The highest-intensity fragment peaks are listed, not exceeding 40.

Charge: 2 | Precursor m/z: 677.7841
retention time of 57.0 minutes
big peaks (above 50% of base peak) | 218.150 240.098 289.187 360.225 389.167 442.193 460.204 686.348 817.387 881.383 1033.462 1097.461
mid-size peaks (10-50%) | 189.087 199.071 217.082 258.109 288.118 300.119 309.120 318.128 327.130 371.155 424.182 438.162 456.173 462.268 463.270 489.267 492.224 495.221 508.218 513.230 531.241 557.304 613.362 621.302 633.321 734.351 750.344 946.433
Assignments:
b2-H2O: 240.098
b2: 258.109
b3-H2O: 327.130
b4-H2O: 456.173
y4: 508.218
y5-CH4SO: 557.304
y5: 621.302
y6-CH4SO: 686.348
y6: 750.344
y7-CH4SO: 817.387
y7: 881.383
y8-CH4SO: 946.433
y9-CH4SO: 1033.462
y9: 1097.461
Likeliest peptide: EQSEMEIDM[Oxidation]AR (99%)
Modified residues: oxidation on M9 | Calculated monoisotopic mass: 1353.5541 Da | Matched intensity: 43% | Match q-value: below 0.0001 | Protein: LipD protein, putative (CT2049, Q8KAV2) | Location: 365-375 | Organism: Chlorobaculum tepidum | Measured neutral mass: 1353.554 Da | Stretches of unproven order: E1-Q2, S3-E4, D8-R11

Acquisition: Sample: Chlorobaculum tepidum TLS. The sample: material: whole cell lysate; time: 40 hours post incubation. The protein sample was treated with trypsin for digestion. The data were collected using HCD fragmentation.